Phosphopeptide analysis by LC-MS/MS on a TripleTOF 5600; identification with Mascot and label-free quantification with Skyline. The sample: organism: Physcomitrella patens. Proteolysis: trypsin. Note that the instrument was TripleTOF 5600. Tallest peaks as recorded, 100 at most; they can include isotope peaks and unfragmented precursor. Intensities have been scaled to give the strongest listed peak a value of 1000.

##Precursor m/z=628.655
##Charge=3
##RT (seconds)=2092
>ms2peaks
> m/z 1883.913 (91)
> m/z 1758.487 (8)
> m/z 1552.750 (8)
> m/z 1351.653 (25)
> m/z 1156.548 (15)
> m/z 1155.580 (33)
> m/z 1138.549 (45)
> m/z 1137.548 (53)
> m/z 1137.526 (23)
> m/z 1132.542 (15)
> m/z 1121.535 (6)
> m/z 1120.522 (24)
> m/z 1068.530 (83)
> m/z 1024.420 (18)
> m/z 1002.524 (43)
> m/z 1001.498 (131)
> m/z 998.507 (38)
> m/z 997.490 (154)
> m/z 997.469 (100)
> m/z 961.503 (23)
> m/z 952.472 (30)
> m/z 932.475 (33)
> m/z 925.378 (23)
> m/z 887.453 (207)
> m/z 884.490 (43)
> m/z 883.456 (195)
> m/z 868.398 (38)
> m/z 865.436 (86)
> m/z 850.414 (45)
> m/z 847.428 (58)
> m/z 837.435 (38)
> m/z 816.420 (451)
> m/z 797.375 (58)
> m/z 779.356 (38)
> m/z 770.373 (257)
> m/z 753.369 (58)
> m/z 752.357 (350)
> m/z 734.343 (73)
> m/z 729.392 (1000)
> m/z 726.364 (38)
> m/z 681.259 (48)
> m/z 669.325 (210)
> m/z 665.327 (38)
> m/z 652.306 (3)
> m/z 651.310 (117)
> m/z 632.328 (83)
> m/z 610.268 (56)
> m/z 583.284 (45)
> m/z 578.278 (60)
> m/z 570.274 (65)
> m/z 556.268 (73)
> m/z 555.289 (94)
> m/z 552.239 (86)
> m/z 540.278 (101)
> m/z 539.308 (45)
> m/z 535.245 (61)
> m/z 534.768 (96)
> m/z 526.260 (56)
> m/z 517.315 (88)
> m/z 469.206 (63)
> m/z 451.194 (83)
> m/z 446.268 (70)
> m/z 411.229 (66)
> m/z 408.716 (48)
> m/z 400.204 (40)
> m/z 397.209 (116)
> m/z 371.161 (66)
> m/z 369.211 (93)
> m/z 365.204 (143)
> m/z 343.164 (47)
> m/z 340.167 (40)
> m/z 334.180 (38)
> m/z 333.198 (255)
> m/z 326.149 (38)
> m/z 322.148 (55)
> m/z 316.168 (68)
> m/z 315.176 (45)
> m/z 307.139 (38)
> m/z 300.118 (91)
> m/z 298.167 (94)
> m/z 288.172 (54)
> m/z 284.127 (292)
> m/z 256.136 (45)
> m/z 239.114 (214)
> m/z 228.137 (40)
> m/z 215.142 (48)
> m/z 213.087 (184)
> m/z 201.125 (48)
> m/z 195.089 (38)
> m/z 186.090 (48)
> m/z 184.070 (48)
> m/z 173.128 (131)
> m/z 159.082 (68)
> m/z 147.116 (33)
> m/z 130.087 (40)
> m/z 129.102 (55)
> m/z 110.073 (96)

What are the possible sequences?
* TVTHTETLNASPDAIWK 0.99

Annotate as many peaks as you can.
333.198 -> y(2); 446.268 -> y(3); 517.315 -> y(4); 632.328 -> y(5); 729.392 -> y(6); 365.204 -> y(6)++; 816.420 -> y(7); 408.716 -> y(7)++; 887.453 -> y(8); 1001.498 -> y(9); 201.125 -> b(2); 540.278 -> b(5); 669.325 -> b(6); 770.373 -> b(7); 883.456 -> b(8); 997.490 -> b(9); 1068.530 -> b(10); 534.768 -> b(10)++; 1155.580 -> b(11); 578.278 -> b(11)++; 129.102 -> y(1)-H2O; 130.087 -> y(1)-NH3; 316.168 -> y(2)-NH3; 400.204 -> y(7)-NH3++; 651.310 -> b(6)-H2O; 752.357 -> b(7)-H2O; 865.436 -> b(8)-H2O; 526.260 -> b(10)-NH3++; 1137.548 -> b(11)-H2O; 173.128 -> a(2); 213.087 -> PD internal; 239.114 -> TH internal; 300.118 -> SPD internal; 397.209 -> PDAI internal; 469.206 -> THTE internal; 583.284 -> PDAIW internal; 110.073 -> imm. H; 1138.549 -> b(11)-H2O 13C

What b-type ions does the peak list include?
b2, b5, b6, b7, b8, b9, b10 and b11.

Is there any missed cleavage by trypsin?
The peptide contains none.

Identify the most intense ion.
The peak at m/z 729.392 is assigned to y(6), which represents the last 6 residues (PDAIWK), charge 1+.